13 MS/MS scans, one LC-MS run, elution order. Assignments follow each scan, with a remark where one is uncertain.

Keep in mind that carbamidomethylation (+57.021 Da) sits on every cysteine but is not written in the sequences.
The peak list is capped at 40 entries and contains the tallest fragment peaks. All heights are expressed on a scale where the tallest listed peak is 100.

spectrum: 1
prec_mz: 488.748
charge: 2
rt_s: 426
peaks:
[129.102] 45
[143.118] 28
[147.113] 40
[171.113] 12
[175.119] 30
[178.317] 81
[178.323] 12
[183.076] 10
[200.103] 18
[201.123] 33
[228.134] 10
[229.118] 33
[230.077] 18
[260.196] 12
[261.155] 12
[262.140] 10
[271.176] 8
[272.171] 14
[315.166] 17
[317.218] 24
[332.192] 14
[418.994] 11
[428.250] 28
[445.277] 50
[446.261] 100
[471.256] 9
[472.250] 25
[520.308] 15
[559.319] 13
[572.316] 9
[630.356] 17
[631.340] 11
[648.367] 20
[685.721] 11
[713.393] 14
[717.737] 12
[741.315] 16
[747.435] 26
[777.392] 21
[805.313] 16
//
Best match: AQM(+15.99)AAAAQAK (0.90)
Cleavages seen: 4 of 9
What each peak is: [(129.102, "y(1)-H2O"), (147.113, "y(1)"), (183.076, "b(2)-NH3"), (200.103, "b(2)"), (201.123, "y(2)-NH3"), (471.256, "y(5)-NH3"), (559.319, "y(6)"), (630.356, "y(7)"), (713.393, "y(8)-CH4SO"), (777.392, "y(8)")]

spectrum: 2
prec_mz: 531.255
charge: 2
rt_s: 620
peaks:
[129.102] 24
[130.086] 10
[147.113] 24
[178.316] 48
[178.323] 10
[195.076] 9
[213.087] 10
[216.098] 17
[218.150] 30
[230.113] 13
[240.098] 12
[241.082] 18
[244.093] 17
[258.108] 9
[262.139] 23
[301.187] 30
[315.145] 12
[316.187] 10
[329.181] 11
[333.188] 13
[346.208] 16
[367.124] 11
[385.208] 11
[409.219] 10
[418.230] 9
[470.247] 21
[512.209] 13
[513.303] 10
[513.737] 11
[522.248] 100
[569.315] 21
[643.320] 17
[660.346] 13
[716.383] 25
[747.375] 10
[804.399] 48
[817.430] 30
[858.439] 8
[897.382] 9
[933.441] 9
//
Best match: QEGSQWQAK (0.99)
Cleavages seen: 7 of 8
What each peak is: [(129.102, "y(1)-H2O"), (130.086, "y(1)-NH3"), (147.113, "y(1)"), (216.098, "SQ internal"), (218.150, "y(2)"), (230.113, "a(2)"), (240.098, "b(2)-H2O"), (241.082, "b(2)-NH3"), (258.108, "b(2)"), (315.145, "QW internal"), (329.181, "y(3)-NH3"), (346.208, "y(3)"), (512.209, "b(5)-H2O"), (522.248, "parent-H2O++"), (643.320, "y(5)-NH3"), (660.346, "y(5)"), (747.375, "y(6)"), (804.399, "y(7)"), (897.382, "b(8)-H2O"), (933.441, "y(8)")]

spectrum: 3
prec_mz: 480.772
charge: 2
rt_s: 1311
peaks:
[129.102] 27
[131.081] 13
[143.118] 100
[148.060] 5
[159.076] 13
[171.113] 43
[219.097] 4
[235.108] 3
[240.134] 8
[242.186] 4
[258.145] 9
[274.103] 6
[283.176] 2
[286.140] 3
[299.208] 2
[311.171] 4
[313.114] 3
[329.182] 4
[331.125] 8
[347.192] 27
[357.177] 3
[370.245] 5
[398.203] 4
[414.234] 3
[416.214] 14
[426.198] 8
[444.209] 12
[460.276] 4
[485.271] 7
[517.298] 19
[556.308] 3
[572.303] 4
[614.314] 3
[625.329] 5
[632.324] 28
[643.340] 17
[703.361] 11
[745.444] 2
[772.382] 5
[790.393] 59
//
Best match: GSATAVVEVK (0.60); alternatively KLSAGDIEK (0.10); alternatively other (0.30)
Different peptides fit this precursor.
What each peak is, taking the likeliest candidate: [(129.102, "y(1)-H2O"), (745.444, "y(7)")]
Probably co-isolated: AVSADGLKAE, 2+, precursor 480.75. Ions: y(1) 148.060, b(2) 171.113, y(2) 219.097, b(3) 258.145, b(4) 329.182, y(3) 347.192, b(5) 444.209, y(4) 460.276, y(5) 517.298, b(7) 614.314, y(6) 632.324, y(7) 703.361, y(8) 790.393

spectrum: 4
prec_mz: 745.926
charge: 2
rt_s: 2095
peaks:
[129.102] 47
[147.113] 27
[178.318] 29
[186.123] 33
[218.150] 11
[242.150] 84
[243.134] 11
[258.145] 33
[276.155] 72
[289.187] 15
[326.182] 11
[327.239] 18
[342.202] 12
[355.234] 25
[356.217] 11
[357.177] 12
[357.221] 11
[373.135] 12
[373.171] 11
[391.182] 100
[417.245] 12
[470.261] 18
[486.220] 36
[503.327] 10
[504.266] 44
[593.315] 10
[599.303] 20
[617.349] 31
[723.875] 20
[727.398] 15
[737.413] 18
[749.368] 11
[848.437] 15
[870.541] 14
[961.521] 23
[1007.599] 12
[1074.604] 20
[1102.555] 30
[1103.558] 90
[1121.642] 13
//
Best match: GALQNHQVLIQAAK (0.99)
Cleavages seen: 11 of 13
What each peak is: [(129.102, "y(1)-H2O"), (147.113, "y(1)"), (218.150, "y(2)"), (242.150, "b(3)"), (289.187, "y(3)"), (355.234, "LIQ internal"), (417.245, "y(4)"), (737.413, "parent-NH3++"), (749.368, "b(7)"), (848.437, "b(8)"), (870.541, "y(8)"), (961.521, "b(9)"), (1007.599, "y(9)"), (1074.604, "b(10)"), (1121.642, "y(10)")]

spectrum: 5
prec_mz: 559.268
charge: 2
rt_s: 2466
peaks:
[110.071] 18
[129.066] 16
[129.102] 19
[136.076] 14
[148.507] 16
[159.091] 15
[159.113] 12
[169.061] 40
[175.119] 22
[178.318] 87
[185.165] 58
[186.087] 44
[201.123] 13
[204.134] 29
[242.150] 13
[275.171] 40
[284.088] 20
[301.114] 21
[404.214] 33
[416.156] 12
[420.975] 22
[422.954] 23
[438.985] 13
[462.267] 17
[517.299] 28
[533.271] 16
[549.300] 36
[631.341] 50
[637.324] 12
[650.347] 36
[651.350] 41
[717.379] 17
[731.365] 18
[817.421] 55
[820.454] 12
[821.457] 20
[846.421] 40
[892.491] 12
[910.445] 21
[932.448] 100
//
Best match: GQDWNLEAGK (0.99)
Cleavages seen: 7 of 9
What each peak is: [(129.066, "AG internal"), (129.102, "y(1)-H2O"), (159.091, "immonium W"), (169.061, "b(2)-NH3"), (186.087, "b(2)"), (204.134, "y(2)"), (275.171, "y(3)"), (284.088, "b(3)-NH3"), (301.114, "b(3)"), (404.214, "y(4)"), (416.156, "DWN internal"), (517.299, "y(5)"), (631.341, "y(6)"), (817.421, "y(7)"), (932.448, "y(8)")]
Probably co-isolated: LVSTHNEAGLTSSLSR, 3+, precursor 557.96. Ions: y(1) 175.119, y(4) 462.267, y(5) 549.300, y(6) 650.347, y(8) 820.454

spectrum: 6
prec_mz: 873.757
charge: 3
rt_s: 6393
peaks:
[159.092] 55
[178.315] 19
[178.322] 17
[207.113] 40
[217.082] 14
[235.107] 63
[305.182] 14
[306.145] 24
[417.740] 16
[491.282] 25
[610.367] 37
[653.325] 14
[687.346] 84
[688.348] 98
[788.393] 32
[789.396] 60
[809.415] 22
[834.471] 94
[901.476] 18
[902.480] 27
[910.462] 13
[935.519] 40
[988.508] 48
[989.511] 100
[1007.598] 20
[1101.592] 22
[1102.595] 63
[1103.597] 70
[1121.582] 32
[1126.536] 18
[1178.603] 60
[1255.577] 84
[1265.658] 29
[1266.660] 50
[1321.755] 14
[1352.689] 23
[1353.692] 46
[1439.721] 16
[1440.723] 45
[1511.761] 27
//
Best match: SELSVHGVTSEEWGGETPFVSVSAK (0.99)
Cleavages seen: 12 of 24
What each peak is: [(159.092, "immonium W"), (217.082, "b(2)"), (305.182, "y(3)"), (417.740, "y(8)++"), (491.282, "y(5)"), (653.325, "b(6)"), (809.415, "b(8)"), (834.471, "y(8)"), (910.462, "b(9)"), (935.519, "y(9)"), (1121.582, "y(11)"), (1126.536, "b(11)"), (1178.603, "y(12)"), (1255.577, "b(12)")]

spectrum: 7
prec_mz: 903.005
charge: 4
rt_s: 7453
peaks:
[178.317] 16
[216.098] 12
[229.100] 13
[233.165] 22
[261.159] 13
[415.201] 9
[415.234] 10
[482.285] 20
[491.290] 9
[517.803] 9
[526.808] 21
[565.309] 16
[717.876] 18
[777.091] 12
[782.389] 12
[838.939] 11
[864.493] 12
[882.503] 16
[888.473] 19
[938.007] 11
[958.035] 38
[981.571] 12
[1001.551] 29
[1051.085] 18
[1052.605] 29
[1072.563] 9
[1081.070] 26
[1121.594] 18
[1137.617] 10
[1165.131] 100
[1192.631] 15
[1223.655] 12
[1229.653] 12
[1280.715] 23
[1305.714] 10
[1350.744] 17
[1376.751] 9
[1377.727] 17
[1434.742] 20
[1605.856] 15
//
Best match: NIAGKPILSVAVEPFASPVITQALAGEEIKPSPHK (0.90)
Cleavages seen: 9 of 34
What each peak is: [(565.309, "y(5)"), (958.035, "y(18)++"), (1001.551, "y(19)++"), (1121.594, "y(10)"), (1192.631, "y(11)"), (1223.655, "y(23)++"), (1305.714, "y(12)"), (1376.751, "y(13)"), (1605.856, "y(15)")]

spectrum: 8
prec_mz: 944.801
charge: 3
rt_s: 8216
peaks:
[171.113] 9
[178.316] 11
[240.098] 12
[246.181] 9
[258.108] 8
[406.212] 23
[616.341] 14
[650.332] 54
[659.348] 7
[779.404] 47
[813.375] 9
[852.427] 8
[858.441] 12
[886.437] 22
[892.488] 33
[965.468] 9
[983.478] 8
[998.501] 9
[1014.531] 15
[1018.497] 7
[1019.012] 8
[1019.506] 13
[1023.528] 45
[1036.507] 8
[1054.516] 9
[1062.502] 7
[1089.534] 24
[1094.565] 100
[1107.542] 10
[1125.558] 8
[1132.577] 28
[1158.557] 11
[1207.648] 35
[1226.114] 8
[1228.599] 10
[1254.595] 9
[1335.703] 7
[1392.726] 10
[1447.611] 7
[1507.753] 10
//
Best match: EQADGGKPTVAAEADGQIAMIYQELAR (0.99)
Cleavages seen: 14 of 26
What each peak is: [(171.113, "VA internal"), (240.098, "b(2)-H2O"), (258.108, "b(2)"), (616.341, "y(5)"), (659.348, "y(11)-H2O++"), (779.404, "y(6)"), (813.375, "b(17)++"), (892.488, "y(7)"), (965.468, "b(10)-H2O"), (983.478, "b(10)"), (1018.497, "b(21)-H2O++"), (1023.528, "y(8)"), (1036.507, "b(11)-H2O"), (1054.516, "b(11)"), (1094.565, "y(9)"), (1107.542, "b(12)-H2O"), (1125.558, "b(12)"), (1207.648, "y(10)"), (1254.595, "b(13)"), (1335.703, "y(11)"), (1392.726, "y(12)"), (1507.753, "y(13)")]

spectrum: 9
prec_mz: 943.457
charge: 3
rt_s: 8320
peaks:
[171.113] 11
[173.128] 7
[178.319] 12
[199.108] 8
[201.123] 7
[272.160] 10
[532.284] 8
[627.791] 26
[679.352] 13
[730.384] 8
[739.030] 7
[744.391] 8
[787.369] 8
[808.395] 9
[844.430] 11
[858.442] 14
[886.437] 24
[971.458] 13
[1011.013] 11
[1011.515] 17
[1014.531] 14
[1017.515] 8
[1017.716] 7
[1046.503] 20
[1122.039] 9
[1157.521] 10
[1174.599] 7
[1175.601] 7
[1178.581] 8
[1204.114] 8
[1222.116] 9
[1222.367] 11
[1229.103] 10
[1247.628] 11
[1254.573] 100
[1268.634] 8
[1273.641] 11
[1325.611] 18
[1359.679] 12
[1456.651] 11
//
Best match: SIAFGTAEGPATIGVMAPGEYEFGTAQR (0.90)
Cleavages seen: 11 of 27
What each peak is: [(171.113, "IG internal"), (173.128, "a(2)"), (201.123, "b(2)"), (272.160, "b(3)"), (532.284, "y(5)"), (627.791, "y(11)++"), (679.352, "y(6)"), (808.395, "y(7)"), (971.458, "y(8)"), (1157.521, "y(10)"), (1254.573, "y(11)"), (1273.641, "b(14)"), (1325.611, "y(12)"), (1456.651, "y(13)")]

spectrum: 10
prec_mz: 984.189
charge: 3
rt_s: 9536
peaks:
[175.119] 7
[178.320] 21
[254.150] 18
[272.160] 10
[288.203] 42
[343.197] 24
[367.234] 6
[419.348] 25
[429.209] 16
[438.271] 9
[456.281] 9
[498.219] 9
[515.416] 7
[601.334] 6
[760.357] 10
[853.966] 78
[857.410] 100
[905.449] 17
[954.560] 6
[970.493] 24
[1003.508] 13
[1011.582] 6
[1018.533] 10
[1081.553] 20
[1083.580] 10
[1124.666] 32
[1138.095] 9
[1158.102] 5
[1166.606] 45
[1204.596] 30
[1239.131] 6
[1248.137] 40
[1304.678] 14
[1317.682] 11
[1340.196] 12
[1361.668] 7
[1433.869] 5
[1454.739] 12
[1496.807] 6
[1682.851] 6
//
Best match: ATVALYGLGVHSVIDHLGELGTCLADIR (0.99)
Cleavages seen: 15 of 27
What each peak is: [(175.119, "y(1)"), (254.150, "b(3)-H2O"), (272.160, "b(3)"), (288.203, "y(2)"), (343.197, "b(4)"), (438.271, "b(5)-H2O"), (456.281, "b(5)"), (601.334, "b(6)-H2O"), (905.449, "y(8)"), (1003.508, "y(18)++"), (1018.533, "y(9)"), (1081.553, "y(20)++"), (1138.095, "y(21)++"), (1158.102, "y(22)-NH3++"), (1166.606, "y(22)++"), (1204.596, "y(11)"), (1248.137, "y(23)++"), (1304.678, "y(24)++"), (1317.682, "y(12)"), (1340.196, "y(25)++"), (1454.739, "y(13)"), (1496.807, "b(15)"), (1682.851, "y(15)")]
Probably co-isolated: IAITEANKLGIPVIGVVDTNSSPEGVDYIIPGNDDAIR, 4+, precursor 984.77. Ions: y(7) 760.357, y(8) 857.410, b(9) 954.560, y(9) 970.493, b(10) 1011.582, y(10) 1083.580, b(11) 1124.666, y(12) 1361.668, b(14) 1433.869

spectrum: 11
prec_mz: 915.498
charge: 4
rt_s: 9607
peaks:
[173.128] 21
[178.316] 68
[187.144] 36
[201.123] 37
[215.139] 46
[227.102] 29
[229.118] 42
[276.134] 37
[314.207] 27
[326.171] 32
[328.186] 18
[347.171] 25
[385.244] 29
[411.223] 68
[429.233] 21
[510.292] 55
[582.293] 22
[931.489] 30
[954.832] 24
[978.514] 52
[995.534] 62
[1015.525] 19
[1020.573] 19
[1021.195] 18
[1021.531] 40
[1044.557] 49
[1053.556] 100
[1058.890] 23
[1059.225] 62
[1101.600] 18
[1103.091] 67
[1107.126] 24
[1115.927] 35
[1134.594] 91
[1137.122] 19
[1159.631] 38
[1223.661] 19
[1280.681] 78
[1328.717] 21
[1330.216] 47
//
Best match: DLVTVFPEVVNQIVPFTLRPDESKPHGIDIQR (0.90)
Cleavages seen: 12 of 31
What each peak is: [(187.144, "TL-CO internal"), (201.123, "a(2)"), (215.139, "TL internal"), (227.102, "PE internal"), (229.118, "b(2)"), (314.207, "LVT internal"), (326.171, "PEV internal"), (328.186, "b(3)"), (411.223, "b(4)-H2O"), (429.233, "b(4)"), (510.292, "b(5)-H2O"), (931.489, "y(16)++"), (995.534, "y(26)+++"), (1044.557, "y(27)+++"), (1053.556, "y(18)++"), (1103.091, "y(19)++"), (1159.631, "y(20)++"), (1223.661, "y(21)++"), (1280.681, "y(22)++"), (1330.216, "y(23)++")]

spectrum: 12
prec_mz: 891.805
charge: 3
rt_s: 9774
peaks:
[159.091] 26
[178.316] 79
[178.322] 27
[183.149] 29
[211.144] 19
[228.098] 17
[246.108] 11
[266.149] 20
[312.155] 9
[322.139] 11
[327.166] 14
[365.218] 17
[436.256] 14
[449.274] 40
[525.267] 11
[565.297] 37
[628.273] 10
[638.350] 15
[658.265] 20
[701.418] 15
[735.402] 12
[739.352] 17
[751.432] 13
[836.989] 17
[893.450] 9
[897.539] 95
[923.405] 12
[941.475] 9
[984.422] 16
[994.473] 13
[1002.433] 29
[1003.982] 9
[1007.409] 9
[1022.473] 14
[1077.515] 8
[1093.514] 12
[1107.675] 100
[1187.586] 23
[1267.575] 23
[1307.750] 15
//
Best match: AGSLPM(+15.99)DQWPPAVAEPLPVDAAALIK (0.60); alternatively other (0.40)
What each peak is: [(159.091, "immonium W"), (183.149, "LP-CO internal"), (211.144, "LP internal"), (266.149, "PPA internal"), (312.155, "PVD internal"), (365.218, "PPAV internal"), (436.256, "PPAVA internal"), (449.274, "y(9)++"), (525.267, "PVDAAA internal"), (565.297, "PPAVAE internal"), (701.418, "y(7)"), (897.539, "y(9)"), (984.422, "b(9)-H2O"), (1002.433, "b(9)"), (1107.675, "y(11)"), (1267.575, "b(12)"), (1307.750, "y(13)")]

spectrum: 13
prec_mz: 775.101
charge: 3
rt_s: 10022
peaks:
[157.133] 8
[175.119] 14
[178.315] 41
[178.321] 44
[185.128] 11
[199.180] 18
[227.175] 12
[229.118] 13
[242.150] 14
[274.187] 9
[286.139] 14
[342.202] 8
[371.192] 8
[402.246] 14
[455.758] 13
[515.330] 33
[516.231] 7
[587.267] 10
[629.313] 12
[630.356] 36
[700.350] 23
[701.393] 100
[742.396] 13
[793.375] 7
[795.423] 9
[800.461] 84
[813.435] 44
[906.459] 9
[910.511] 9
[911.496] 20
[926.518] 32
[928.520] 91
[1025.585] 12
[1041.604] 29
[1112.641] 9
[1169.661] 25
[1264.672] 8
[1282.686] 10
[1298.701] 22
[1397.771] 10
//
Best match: LLDSEALAIVEGAIQVADLQVR (0.99)
Cleavages seen: 18 of 21
What each peak is: [(157.133, "AL-CO internal"), (175.119, "y(1)"), (185.128, "AL internal"), (199.180, "a(2)"), (227.175, "b(2)"), (229.118, "LD internal"), (242.150, "IQ internal"), (274.187, "y(2)"), (286.139, "VEG internal"), (342.202, "b(3)"), (371.192, "EGAI internal"), (402.246, "y(3)"), (455.758, "y(8)-H2O++"), (515.330, "y(4)"), (629.313, "b(6)"), (630.356, "y(5)"), (701.393, "y(6)"), (742.396, "b(7)"), (795.423, "b(8)-H2O"), (800.461, "y(7)"), (813.435, "b(8)"), (910.511, "y(8)-H2O"), (911.496, "y(8)-NH3"), (926.518, "b(9)"), (928.520, "y(8)"), (1025.585, "b(10)"), (1041.604, "y(9)"), (1112.641, "y(10)"), (1169.661, "y(11)"), (1264.672, "b(13)-H2O"), (1282.686, "b(13)"), (1298.701, "y(12)"), (1397.771, "y(13)")]

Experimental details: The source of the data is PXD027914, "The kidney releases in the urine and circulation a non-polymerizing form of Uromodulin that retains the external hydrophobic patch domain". Conditions of this sample: organism: Homo sapiens; method: Orbitrap Fusion Lumos, trypsin digest, EThcD. Cleaved with trypsin. Ion dissociation was performed by HCD.